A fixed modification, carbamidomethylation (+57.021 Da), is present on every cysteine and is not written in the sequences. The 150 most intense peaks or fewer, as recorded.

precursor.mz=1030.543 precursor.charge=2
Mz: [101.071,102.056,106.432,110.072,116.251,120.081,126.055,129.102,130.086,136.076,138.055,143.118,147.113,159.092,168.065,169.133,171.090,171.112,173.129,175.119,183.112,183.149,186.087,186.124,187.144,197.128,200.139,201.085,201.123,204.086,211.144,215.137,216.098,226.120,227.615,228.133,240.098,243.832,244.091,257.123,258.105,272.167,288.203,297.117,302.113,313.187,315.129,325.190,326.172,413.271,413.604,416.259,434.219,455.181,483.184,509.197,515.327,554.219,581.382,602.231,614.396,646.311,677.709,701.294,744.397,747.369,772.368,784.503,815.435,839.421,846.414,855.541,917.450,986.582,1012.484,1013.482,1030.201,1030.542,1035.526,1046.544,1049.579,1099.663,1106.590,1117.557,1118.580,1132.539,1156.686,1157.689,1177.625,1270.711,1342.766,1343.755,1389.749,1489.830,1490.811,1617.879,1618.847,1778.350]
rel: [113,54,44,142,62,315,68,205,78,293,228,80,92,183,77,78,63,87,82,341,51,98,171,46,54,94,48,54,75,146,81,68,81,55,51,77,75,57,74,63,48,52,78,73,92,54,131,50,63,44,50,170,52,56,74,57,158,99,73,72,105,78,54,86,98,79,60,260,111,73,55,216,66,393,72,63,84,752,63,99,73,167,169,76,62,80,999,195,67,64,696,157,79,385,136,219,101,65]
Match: ANEQGAFWGLMAGLVVGALR
Conf.: 99%
Modifications: none
Theoretical neutral mass: 2059.0673 Da
Bond coverage: 15 of 19
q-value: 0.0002
Taxon: Mus musculus
Precursor neutral mass: 2059.071 Da
Peak labels:
m/z 101.071: imm(Q)
m/z 102.056: imm(E)
m/z 120.081: imm(F)
m/z 143.118: GL-CO internal
m/z 159.092: imm(W)
m/z 171.112: GL internal
m/z 175.119: y1
m/z 186.087: b2
m/z 216.098: NE-CO internal
m/z 228.133: VGA internal
m/z 244.091: NE internal
m/z 257.123: QGA internal
m/z 288.203: y2
m/z 297.117: b3-H2O
m/z 315.129: b3
m/z 416.259: y4
m/z 483.184: b5-NH3
m/z 515.327: y5
m/z 554.219: b6-NH3
m/z 614.396: y6
m/z 701.294: b7-NH3
m/z 784.503: y8
m/z 855.541: y9
m/z 986.582: y10
m/z 1030.542: p++
m/z 1099.663: y11
m/z 1156.686: y12
m/z 1157.689: y12 iso1
m/z 1342.766: y13
m/z 1489.830: y14
m/z 1617.879: y16

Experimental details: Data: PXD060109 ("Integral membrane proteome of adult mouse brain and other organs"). The sample was taken from Mus musculus. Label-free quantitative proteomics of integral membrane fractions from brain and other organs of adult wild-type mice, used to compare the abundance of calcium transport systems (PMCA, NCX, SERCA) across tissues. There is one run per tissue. Sample conditions: genotype: wild type; material: kidney; extract: integral membrane fraction (carbonate-extracted); time: adult. Cleaved with trypsin.